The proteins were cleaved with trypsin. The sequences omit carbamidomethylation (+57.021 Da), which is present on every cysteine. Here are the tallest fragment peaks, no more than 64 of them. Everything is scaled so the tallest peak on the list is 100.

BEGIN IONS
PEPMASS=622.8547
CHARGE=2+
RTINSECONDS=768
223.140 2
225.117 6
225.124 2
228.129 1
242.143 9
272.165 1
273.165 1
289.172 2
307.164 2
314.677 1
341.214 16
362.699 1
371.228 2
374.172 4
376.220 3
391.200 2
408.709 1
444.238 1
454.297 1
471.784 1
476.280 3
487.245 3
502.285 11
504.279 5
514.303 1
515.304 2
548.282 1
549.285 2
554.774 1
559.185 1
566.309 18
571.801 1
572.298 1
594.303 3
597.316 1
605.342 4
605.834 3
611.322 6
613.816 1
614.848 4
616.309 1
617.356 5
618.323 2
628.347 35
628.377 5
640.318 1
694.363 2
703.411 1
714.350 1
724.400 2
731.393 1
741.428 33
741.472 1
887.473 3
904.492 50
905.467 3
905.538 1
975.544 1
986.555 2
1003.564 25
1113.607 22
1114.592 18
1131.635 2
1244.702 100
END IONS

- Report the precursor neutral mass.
  1243.695 Da, from (m/z − 1.00728) × 2.

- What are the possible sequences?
  1. IQVYINNKPR, probability 99%

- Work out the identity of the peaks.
  225.124 -> b2-NH3+, 242.143 -> b2+, 272.165 -> y2+, 314.677 -> y5++, 341.214 -> b3+, 362.699 -> y6-NH3++, 376.220 -> VYI internal, 444.238 -> y7-NH3++, 476.280 -> a4+, 487.245 -> b4-NH3+, 502.285 -> y8++, 504.279 -> b4+, 514.303 -> y4+, 566.309 -> y9++, 611.322 -> y5-NH3+, 617.356 -> b5+, 628.347 -> y5+, 703.411 -> a6+, 724.400 -> y6-NH3+, 731.393 -> b6+, 741.428 -> y6+, 887.473 -> y7-NH3+, 904.492 -> y7+, 1003.564 -> y8+, 1114.592 -> y9-NH3+, 1131.635 -> y9+, 1244.702 -> p+

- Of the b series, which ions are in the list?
  b2, b3, b4, b5 and b6.

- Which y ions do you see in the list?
  y2, y4, y5, y6, y7, y8 and y9.

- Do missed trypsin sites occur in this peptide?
  No missed sites.